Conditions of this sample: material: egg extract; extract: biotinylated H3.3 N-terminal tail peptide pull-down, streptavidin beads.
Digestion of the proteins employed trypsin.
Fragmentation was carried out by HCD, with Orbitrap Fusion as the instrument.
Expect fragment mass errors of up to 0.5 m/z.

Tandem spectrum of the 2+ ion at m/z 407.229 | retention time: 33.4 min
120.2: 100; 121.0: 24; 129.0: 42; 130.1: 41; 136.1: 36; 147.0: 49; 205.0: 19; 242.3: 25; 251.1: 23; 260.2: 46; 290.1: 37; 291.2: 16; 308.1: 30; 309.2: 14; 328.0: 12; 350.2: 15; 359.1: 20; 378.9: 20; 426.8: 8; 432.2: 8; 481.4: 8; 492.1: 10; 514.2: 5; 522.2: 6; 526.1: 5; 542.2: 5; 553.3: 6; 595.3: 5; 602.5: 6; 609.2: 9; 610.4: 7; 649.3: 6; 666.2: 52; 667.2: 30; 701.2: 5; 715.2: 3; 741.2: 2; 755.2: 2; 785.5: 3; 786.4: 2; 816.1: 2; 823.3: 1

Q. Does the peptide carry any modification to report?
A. No, nothing to report.

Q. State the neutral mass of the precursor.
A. In daltons, 812.443, from (m/z − 1.00728) × 2.

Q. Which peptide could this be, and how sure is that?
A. FGSYVLK
Estimated probability: 99%

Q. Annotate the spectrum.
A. y1-H2O (129.0) | Y immonium (136.1) | y1 (147.0) | b2 (205.0) | y2 (260.2) | y3 (359.1) | y4 (522.2) | a5 (526.1) | y5 (609.2) | y6 (666.2)

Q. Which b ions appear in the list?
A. b2.